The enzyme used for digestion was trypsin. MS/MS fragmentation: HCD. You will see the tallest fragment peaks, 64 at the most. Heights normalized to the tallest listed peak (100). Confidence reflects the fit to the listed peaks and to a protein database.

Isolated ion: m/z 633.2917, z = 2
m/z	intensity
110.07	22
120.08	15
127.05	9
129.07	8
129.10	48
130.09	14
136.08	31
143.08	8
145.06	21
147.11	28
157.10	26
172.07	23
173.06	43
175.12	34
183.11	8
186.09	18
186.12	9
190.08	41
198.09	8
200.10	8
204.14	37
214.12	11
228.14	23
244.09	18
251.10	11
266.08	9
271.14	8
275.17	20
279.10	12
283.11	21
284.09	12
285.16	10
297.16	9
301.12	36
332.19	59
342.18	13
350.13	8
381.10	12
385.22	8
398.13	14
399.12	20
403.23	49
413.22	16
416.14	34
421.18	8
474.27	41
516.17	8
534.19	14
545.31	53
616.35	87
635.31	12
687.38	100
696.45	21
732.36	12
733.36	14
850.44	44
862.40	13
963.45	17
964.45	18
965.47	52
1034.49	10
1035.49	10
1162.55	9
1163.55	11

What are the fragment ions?
129.07 → int AG
129.10 → y1-H2O
130.09 → y1-NH3
136.08 → imm(Y)
143.08 → int AA
145.06 → a2
147.11 → y1
173.06 → b2
186.09 → int GQ
186.12 → y2-H2O
200.10 → int AAG
204.14 → y2
214.12 → int AAA
244.09 → int QD
251.10 → int DY-CO
271.14 → int AAAG
275.17 → y3
279.10 → int DY
283.11 → b3-H2O
284.09 → b3-NH3
301.12 → b3
332.19 → y4
398.13 → b4-H2O
399.12 → b4-NH3
403.23 → y5
416.14 → b4
421.18 → int DYAA
474.27 → y6
545.31 → y7
616.35 → y8
687.38 → y9
850.44 → y10
965.47 → y11

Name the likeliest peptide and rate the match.
DGQDYAAAAAGAGK
ID confidence: 99%
Close rivals: none

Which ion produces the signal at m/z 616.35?
m/z 616.35 corresponds to y8, i.e. the last 8 residues (AAAAGAGK), charge 1+.